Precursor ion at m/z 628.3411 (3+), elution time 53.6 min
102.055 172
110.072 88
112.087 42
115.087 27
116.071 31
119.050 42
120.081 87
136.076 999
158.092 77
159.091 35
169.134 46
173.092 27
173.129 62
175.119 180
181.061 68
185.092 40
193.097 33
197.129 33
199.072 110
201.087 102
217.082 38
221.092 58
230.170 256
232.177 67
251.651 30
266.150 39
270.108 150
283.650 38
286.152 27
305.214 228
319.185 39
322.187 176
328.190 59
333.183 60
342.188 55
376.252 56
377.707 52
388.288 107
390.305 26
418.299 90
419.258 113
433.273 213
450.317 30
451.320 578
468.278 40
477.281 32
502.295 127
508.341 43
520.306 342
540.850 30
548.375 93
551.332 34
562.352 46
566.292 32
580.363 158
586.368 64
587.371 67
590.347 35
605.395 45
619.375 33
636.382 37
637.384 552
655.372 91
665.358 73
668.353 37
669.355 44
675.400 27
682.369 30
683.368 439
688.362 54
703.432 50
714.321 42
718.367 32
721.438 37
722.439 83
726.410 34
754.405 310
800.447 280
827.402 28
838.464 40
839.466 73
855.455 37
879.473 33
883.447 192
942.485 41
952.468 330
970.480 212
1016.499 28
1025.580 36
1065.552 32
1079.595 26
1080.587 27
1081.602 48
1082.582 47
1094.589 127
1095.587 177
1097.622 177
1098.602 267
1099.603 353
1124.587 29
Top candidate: [+304.2071]-QSYAESIYGEK[+304.2071] (confident, 99%)
Chemical formula: C72[13C]14H133N15[15N]4O27
Monoisotopic mass: 1881.9969 Da
Matched intensity: 55%
Peak annotations:
y1 +K[+304.2071]	451.320
y2 +E	580.363
y3 +G	637.384
y4 +Y	800.447
b1 +[+304.2071]-Q	433.273
b2 +S	520.306
b3 +Y	683.368
b4 +A	754.405
b5 +E	883.447
b6 +S	970.480
y2-H2O	562.352
y3-H2O	619.375
b2-H2O	502.295
b3-H2O	665.358
b6-H2O	952.468
b7-H2O	1065.552
a3	655.372
a4	726.410
a5	855.455
a6	942.485
internal-AE-CO	173.092
internal-YG-CO	193.097
internal-ES-H2O	199.072
internal-AE	201.087
internal-ES	217.082
internal-YG	221.092
imm. E	102.055
imm. Y	136.076
tag ion	305.214

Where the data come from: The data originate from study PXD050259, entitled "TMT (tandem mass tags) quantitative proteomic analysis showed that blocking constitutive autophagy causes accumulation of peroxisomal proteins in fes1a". The sample material stems from Arabidopsis thaliana. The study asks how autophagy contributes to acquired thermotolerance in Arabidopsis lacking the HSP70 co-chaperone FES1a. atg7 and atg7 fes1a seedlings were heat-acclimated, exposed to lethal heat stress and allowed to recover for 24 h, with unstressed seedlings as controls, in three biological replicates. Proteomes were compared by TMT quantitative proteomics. Recorded for this sample: material: seedlings; medium: MS solid medium. Enzyme: trypsin. Instrument and fragmentation method: Q Exactive HF, HCD.